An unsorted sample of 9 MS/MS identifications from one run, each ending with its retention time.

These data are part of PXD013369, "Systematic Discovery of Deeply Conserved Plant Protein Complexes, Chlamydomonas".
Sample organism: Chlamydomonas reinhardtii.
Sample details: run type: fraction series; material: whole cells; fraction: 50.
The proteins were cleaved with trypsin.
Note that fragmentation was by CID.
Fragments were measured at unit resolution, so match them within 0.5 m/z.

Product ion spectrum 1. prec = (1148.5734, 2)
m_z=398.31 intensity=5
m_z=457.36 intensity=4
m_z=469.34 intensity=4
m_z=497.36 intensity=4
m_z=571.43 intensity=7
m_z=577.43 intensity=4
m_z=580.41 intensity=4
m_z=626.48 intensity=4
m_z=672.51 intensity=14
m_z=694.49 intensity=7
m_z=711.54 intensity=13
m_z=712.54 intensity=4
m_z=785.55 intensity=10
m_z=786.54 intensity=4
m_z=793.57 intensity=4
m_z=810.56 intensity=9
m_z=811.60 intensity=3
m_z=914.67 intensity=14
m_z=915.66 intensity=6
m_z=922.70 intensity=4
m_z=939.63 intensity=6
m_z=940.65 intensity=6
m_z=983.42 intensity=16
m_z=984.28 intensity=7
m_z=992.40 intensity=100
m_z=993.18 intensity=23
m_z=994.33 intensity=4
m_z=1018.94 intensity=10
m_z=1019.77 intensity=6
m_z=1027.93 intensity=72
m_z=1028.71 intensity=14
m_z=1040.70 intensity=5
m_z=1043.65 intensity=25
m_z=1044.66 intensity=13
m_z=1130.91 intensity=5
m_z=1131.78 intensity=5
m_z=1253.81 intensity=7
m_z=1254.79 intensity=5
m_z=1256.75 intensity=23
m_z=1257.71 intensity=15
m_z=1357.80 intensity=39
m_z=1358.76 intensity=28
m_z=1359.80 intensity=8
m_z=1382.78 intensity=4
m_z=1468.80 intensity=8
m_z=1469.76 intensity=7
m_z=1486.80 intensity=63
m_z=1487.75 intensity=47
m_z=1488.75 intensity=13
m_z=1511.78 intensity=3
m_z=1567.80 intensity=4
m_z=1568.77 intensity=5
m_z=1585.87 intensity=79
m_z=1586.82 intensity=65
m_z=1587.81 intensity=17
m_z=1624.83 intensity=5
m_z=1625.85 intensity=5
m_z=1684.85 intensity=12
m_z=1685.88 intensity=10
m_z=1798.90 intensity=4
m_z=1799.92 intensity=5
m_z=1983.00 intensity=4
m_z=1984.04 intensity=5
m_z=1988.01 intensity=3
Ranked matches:
1. IEAPSNVVETNVEELTNFYK, confident, 99%
Peaks accounted for:
* 457.36 = y3
* 571.43 = y4
* 672.51 = y5
* 785.55 = y6
* 914.67 = y7
* 1043.65 = y8
* 1256.75 = y10
* 1357.80 = y11
* 1486.80 = y12
* 1585.87 = y13
* 1684.85 = y14
* 1798.90 = y15
* 1983.00 = y17
* 992.40 = y17^2
* 1027.93 = y18^2
* 711.54 = b7
* 810.56 = b8
* 939.63 = b9
* 1040.70 = b10
* 1253.81 = b12
* 1382.78 = b13
* 1511.78 = b14
* 1624.83 = b15
* 1468.80 = y12-H2O
* 1567.80 = y13-H2O
* 1568.77 = y13-NH3
* 694.49 = b7-NH3
* 793.57 = b8-NH3
* 922.70 = b9-NH3
* 712.54 = b7 13C
* 786.54 = y6 13C
* 811.60 = b8 13C
* 915.66 = y7 13C
* 1044.66 = y8 13C
* 1254.79 = b12 13C
* 1257.71 = y10 13C
* 1358.76 = y11 13C
* 1487.75 = y12 13C
* 1586.82 = y13 13C
* 1625.85 = b15 13C
* 1685.88 = y14 13C
* 1799.92 = y15 13C
* 1984.04 = y17 13C
RT (min): 57.2

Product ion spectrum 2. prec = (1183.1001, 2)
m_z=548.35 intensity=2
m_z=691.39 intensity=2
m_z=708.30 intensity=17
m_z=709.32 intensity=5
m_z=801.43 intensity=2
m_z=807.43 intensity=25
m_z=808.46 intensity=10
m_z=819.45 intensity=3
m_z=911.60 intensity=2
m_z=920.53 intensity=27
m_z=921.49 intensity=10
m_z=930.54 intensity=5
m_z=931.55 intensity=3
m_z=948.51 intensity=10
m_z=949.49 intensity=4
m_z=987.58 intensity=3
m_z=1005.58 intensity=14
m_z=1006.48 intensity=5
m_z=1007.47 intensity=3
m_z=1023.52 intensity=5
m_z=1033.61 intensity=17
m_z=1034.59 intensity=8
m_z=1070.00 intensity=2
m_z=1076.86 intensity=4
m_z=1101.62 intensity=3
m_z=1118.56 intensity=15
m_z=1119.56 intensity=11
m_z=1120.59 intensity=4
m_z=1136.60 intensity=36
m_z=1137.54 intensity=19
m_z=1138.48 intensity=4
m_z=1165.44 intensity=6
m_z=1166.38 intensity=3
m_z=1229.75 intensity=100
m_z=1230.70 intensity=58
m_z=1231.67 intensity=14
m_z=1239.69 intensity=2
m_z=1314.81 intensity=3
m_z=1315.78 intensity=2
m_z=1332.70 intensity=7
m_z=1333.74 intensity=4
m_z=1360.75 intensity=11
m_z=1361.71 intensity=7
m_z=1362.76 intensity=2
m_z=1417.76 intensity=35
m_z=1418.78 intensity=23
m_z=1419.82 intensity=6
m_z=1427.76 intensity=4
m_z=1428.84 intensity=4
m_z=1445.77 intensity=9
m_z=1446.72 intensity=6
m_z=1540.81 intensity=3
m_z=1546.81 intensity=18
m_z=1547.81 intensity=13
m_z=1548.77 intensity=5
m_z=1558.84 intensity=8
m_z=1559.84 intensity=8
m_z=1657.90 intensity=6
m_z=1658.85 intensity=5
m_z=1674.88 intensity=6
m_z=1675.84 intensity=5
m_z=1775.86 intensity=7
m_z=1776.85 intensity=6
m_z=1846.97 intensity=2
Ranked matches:
1. LIEYATQEGMPVIIVC[Carbamidomethyl]TSGGAR, confident, 99%
Peaks accounted for:
* 548.35 = y6
* 708.30 = y7
* 807.43 = y8
* 920.53 = y9
* 1033.61 = y10
* 1229.75 = y12
* 1360.75 = y13
* 1417.76 = y14
* 1546.81 = y15
* 1674.88 = y16
* 1775.86 = y17
* 1846.97 = y18
* 1070.00 = y20^2
* 691.39 = b6
* 819.45 = b7
* 948.51 = b8
* 1136.60 = b10
* 1332.70 = b12
* 1445.77 = b13
* 1558.84 = b14
* 1657.90 = b15
* 801.43 = b7-H2O
* 930.54 = b8-H2O
* 987.58 = b9-H2O
* 1118.56 = b10-H2O
* 1314.81 = b12-H2O
* 1427.76 = b13-H2O
* 1540.81 = b14-H2O
* 1005.58 = b9 or y19^2
* 709.32 = y7 13C
* 808.46 = y8 13C
* 921.49 = y9 13C
* 949.49 = b8 13C
* 1034.59 = y10 13C
* 1137.54 = b10 13C
* 1230.70 = y12 13C
* 1333.74 = b12 13C
* 1361.71 = y13 13C
* 1418.78 = y14 13C
* 1446.72 = b13 13C
* 1547.81 = y15 13C
* 1559.84 = b14 13C
* 1658.85 = b15 13C
* 1675.84 = y16 13C
* 1776.85 = y17 13C
RT (min): 53.2

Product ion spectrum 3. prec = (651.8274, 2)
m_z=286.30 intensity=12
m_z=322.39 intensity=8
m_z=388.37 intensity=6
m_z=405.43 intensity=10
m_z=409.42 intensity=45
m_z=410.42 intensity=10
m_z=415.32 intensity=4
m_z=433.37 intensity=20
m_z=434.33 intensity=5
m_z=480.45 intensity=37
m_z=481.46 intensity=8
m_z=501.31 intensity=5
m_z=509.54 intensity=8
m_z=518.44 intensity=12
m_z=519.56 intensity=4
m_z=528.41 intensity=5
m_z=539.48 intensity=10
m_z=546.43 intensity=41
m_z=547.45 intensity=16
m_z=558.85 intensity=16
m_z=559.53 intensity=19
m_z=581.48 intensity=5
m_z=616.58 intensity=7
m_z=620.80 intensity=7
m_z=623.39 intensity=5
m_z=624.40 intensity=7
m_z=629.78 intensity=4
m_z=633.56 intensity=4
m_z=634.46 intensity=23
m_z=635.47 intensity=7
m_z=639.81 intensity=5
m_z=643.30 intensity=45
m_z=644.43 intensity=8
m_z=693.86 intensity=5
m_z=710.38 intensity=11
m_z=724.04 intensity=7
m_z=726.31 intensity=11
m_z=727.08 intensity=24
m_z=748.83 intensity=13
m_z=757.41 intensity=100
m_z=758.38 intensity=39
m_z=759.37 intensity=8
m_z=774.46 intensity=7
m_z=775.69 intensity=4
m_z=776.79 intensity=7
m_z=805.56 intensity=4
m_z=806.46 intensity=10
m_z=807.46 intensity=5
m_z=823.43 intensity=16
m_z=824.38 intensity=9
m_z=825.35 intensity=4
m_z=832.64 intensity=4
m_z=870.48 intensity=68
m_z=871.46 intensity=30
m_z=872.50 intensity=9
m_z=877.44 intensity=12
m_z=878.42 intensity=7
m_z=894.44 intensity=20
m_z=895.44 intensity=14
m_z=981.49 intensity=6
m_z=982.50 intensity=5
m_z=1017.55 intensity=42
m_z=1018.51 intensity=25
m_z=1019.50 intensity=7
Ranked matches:
1. ADVFINYASFR, confident, 99%
Peaks accounted for:
* 409.42 = y3
* 480.45 = y4
* 757.41 = y6
* 870.48 = y7
* 1017.55 = y8
* 509.54 = y8^2
* 558.85 = y9^2
* 616.58 = y10^2
* 286.30 = b3
* 433.37 = b4
* 546.43 = b5
* 823.43 = b7
* 894.44 = b8
* 981.49 = b9
* 415.32 = b4-H2O
* 528.41 = b5-H2O
* 805.56 = b7-H2O
* 806.46 = b7-NH3
* 877.44 = b8-NH3
* 322.39 = y2 or y5^2
* 410.42 = y3 13C
* 434.33 = b4 13C
* 481.46 = y4 13C
* 547.45 = b5 13C
* 758.38 = y6 13C
* 807.46 = b7-NH3 13C
* 824.38 = b7 13C
* 871.46 = y7 13C
* 878.42 = b8-NH3 13C
* 895.44 = b8 13C
* 982.50 = b9 13C
* 1018.51 = y8 13C
RT (min): 50.2

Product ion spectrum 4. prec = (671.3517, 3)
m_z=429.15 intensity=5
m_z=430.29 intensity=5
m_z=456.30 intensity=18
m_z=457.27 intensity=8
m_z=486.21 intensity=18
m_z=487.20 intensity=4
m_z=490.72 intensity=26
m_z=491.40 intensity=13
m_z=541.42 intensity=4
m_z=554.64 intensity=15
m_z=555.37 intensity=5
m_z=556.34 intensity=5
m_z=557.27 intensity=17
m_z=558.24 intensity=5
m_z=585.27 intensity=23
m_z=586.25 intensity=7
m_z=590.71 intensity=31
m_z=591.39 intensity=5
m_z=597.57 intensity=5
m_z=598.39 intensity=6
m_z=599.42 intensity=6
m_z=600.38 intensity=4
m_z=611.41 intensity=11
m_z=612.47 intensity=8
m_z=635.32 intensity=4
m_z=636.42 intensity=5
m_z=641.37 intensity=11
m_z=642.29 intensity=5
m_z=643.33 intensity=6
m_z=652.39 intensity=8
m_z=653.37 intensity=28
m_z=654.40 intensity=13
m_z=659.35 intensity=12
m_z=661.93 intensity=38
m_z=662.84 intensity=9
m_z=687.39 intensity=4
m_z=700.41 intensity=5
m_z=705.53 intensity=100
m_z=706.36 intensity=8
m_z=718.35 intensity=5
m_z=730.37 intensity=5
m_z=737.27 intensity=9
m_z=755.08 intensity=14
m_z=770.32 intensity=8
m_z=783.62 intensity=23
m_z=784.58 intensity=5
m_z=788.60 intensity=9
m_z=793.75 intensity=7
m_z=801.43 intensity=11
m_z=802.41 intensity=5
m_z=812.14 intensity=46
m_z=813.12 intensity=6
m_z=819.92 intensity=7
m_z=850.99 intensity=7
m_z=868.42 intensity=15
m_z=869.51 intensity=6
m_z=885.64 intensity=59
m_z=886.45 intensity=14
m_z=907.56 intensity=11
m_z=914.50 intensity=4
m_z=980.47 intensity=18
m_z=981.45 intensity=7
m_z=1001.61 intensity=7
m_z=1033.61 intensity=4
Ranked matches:
1. ELFGGVSTLKPLESYM[Oxidation]PK, confident, 99%
Peaks accounted for:
* 641.37 = y5
* 770.32 = y6
* 980.47 = y8
* 611.41 = y10^2
* 661.93 = y11^2
* 705.53 = y12^2
* 755.08 = y13^2
* 783.62 = y14^2
* 812.14 = y15^2
* 885.64 = y16^2
* 590.71 = y16^3
* 486.21 = b5-H2O
* 487.20 = b5-H2O 13C
* 642.29 = y5 13C
* 981.45 = y8 13C
RT (min): 49.9

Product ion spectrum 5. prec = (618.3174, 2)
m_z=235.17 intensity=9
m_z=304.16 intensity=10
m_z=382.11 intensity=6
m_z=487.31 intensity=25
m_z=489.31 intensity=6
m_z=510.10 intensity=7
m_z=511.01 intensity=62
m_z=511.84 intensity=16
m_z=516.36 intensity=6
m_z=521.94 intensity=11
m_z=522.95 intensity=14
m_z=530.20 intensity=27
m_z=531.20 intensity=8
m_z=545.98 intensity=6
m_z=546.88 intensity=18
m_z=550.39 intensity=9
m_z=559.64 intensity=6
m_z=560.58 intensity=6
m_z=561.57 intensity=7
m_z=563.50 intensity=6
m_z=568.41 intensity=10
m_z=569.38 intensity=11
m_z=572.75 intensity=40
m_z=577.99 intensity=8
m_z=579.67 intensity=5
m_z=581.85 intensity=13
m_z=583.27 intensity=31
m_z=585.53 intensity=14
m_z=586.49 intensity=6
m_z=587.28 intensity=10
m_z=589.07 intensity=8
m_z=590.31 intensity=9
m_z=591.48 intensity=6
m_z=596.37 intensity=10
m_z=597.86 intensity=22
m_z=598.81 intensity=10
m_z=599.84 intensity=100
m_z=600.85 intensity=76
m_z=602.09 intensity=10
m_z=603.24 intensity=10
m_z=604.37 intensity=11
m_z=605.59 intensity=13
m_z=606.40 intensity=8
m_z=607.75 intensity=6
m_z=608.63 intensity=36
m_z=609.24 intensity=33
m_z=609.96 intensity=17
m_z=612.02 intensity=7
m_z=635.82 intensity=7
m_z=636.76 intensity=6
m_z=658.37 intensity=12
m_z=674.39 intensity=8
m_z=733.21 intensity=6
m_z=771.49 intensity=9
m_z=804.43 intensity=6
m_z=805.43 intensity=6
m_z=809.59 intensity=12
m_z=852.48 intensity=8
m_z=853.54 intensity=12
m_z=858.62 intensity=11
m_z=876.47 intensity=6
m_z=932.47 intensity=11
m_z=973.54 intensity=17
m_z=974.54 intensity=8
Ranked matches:
1. YVSDLKPEER, confident, 98%
Peaks accounted for:
* 304.16 = y2
* 530.20 = y4
* 658.37 = y5
* 771.49 = y6
* 973.54 = y8
* 487.31 = y8^2
* 932.47 = b8
* 235.17 = a2
* 609.24 = p-H2O^2
* 531.20 = y4 13C
* 974.54 = y8 13C
RT (min): 18.4

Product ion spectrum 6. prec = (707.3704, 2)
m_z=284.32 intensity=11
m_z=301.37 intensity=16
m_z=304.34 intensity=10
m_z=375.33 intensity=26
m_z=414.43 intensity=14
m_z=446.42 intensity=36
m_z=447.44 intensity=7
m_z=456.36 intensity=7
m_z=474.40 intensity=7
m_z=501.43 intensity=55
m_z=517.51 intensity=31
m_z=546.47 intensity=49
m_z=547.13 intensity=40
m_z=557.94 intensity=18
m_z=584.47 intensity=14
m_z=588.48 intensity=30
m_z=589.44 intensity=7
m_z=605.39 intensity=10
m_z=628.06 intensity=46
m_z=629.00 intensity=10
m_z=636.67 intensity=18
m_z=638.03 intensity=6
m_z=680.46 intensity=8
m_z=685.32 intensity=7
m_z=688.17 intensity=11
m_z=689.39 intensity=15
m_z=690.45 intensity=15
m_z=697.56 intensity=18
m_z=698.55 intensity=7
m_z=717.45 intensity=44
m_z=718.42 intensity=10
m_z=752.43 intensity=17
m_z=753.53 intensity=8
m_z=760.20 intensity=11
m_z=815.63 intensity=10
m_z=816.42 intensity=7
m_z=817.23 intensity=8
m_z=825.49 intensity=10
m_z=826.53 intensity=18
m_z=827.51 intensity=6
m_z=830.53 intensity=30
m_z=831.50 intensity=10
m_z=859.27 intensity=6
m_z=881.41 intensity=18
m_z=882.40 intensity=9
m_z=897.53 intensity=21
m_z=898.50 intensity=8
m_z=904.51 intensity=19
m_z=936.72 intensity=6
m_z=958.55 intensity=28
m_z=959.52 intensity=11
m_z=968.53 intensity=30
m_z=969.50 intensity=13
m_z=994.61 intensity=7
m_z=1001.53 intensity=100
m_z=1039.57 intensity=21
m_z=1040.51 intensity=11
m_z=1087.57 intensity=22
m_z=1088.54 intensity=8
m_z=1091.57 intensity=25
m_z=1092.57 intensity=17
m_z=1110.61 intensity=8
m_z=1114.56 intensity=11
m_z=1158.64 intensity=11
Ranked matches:
1. AALAEQLEAAAAER, confident, 99%
Peaks accounted for:
* 304.34 = y2
* 375.33 = y3
* 446.42 = y4
* 517.51 = y5
* 588.48 = y6
* 717.45 = y7
* 830.53 = y8
* 958.55 = y9
* 1087.57 = y10
* 1158.64 = y11
* 636.67 = y12^2
* 456.36 = b5
* 584.47 = b6
* 697.56 = b7
* 826.53 = b8
* 897.53 = b9
* 968.53 = b10
* 1039.57 = b11
* 1110.61 = b12
* 680.46 = b7-NH3
* 447.44 = y4 13C
* 589.44 = y6 13C
* 718.42 = y7 13C
* 827.51 = b8 13C
* 831.50 = y8 13C
* 898.50 = b9 13C
* 959.52 = y9 13C
* 969.50 = b10 13C
* 1040.51 = b11 13C
* 1088.54 = y10 13C
RT (min): 46.4

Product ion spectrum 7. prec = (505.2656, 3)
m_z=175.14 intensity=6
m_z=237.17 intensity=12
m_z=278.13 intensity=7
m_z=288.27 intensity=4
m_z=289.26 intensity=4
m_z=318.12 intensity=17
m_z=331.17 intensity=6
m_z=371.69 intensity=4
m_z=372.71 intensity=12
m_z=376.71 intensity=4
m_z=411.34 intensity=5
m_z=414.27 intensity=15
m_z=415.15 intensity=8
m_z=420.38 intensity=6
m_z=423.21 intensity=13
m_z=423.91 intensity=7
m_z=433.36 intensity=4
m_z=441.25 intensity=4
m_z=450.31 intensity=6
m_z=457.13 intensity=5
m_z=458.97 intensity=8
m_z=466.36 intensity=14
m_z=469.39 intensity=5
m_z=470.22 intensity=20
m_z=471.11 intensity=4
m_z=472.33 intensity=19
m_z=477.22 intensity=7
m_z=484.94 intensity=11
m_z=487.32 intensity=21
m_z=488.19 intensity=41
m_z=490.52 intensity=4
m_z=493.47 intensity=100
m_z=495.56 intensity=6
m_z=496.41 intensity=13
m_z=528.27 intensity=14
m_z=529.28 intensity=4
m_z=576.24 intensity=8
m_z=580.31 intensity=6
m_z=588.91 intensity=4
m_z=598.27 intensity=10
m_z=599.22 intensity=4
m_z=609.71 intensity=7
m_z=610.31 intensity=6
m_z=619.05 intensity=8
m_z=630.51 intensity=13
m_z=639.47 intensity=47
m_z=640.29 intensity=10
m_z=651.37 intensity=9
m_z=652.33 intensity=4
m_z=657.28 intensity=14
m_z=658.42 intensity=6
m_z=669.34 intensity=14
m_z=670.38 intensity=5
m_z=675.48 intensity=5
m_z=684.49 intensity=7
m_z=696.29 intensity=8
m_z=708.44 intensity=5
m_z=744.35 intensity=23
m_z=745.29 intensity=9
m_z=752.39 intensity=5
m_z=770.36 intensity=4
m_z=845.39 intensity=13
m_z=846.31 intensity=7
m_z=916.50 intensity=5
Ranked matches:
1. VHTFIATSEIHMK, confident, 99%
Peaks accounted for:
* 278.13 = y2
* 528.27 = y4
* 657.28 = y5
* 744.35 = y6
* 372.71 = y6^2
* 845.39 = y7
* 423.21 = y7^2
* 916.50 = y8
* 458.97 = y8^2
* 588.91 = y10^2
* 639.47 = y11^2
* 472.33 = y12^3
* 237.17 = b2
* 598.27 = b5
* 669.34 = b6
* 770.36 = b7
* 493.47 = b9^2
* 619.05 = b11^2
* 684.49 = b12^2
* 414.27 = y7-H2O^2
* 630.51 = y11-H2O^2
* 651.37 = b6-H2O
* 752.39 = b7-H2O
* 484.94 = b9-H2O^2
* 529.28 = y4 13C
* 599.22 = b5 13C
* 652.33 = b6-H2O 13C
* 658.42 = y5 13C
* 670.38 = b6 13C
* 745.29 = y6 13C
* 846.31 = y7 13C
RT (min): 29.5

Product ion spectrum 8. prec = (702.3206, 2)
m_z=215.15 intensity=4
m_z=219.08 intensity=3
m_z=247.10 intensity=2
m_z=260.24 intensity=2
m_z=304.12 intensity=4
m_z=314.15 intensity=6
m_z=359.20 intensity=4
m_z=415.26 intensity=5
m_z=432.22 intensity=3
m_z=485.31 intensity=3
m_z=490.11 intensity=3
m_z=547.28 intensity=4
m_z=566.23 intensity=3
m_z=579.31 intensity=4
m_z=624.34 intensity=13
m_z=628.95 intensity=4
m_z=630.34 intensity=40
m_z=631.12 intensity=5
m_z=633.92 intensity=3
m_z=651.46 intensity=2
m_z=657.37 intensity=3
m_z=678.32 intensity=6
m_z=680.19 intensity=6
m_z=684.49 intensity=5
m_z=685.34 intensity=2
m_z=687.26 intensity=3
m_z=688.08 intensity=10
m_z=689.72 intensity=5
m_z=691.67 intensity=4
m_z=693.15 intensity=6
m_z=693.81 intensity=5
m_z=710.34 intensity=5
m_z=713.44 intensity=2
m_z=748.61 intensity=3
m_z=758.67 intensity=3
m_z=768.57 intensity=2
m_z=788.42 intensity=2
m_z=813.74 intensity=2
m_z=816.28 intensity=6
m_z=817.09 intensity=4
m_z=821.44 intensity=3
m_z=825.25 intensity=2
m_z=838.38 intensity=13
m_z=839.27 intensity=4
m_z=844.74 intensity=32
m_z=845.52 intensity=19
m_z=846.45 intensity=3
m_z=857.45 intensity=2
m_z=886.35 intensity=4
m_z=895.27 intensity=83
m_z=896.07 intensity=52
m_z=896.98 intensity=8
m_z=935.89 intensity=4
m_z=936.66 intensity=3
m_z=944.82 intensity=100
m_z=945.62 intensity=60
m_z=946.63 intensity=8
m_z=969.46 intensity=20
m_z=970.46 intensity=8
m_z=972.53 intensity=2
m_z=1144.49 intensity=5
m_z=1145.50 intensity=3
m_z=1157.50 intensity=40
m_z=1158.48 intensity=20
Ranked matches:
1. FVGMMQYDGDLK, confident, 99%
Peaks accounted for:
* 260.24 = y2
* 432.22 = y4
* 547.28 = y5
* 710.34 = y6
* 838.38 = y7
* 969.46 = y8
* 1157.50 = y10
* 247.10 = b2
* 304.12 = b3
* 566.23 = b5
* 857.45 = b7
* 972.53 = b8
* 1144.49 = b10
* 415.26 = y4-NH3
* 821.44 = y7-NH3
* 219.08 = a2
* 970.46 = y8 13C
* 1145.50 = b10 13C
* 1158.48 = y10 13C
RT (min): 46.7

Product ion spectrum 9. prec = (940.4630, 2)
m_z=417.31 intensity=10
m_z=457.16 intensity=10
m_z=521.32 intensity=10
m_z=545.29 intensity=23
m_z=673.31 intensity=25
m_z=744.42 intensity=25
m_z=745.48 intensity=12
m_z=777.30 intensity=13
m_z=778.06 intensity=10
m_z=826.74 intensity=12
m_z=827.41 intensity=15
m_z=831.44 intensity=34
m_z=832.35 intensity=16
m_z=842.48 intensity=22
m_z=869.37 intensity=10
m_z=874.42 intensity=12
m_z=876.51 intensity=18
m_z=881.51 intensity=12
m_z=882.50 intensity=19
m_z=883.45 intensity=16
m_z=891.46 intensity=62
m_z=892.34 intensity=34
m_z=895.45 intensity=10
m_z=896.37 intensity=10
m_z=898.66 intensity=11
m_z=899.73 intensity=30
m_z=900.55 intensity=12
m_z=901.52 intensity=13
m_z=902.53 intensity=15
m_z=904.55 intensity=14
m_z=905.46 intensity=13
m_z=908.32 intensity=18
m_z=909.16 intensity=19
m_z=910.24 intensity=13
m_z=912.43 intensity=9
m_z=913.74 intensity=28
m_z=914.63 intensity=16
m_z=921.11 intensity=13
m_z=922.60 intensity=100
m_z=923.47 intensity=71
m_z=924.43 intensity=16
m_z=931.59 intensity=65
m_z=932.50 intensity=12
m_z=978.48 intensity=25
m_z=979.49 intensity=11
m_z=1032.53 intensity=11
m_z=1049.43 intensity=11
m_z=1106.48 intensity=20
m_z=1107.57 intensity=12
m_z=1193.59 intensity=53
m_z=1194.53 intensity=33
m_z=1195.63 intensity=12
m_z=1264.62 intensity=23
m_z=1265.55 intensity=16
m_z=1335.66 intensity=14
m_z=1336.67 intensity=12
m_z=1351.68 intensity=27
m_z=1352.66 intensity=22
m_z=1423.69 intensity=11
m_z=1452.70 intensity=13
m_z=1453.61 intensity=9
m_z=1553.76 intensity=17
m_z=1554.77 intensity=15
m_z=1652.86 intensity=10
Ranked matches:
1. QVVTTSASQM[Oxidation]SAQQLER, confident, 99%
Peaks accounted for:
* 417.31 = y3
* 545.29 = y4
* 673.31 = y5
* 744.42 = y6
* 831.44 = y7
* 978.48 = y8
* 1106.48 = y9
* 1193.59 = y10
* 1264.62 = y11
* 1351.68 = y12
* 1452.70 = y13
* 1553.76 = y14
* 777.30 = y14^2
* 1652.86 = y15
* 876.51 = y16^2
* 902.53 = b9
* 1049.43 = b10
* 1335.66 = b13
* 1032.53 = b10-NH3
* 931.59 = p-H2O^2
* 745.48 = y6 13C
* 832.35 = y7 13C
* 979.49 = y8 13C
* 1107.57 = y9 13C
* 1194.53 = y10 13C
* 1265.55 = y11 13C
* 1336.67 = b13 13C
* 1352.66 = y12 13C
* 1453.61 = y13 13C
* 1554.77 = y14 13C
RT (min): 26.2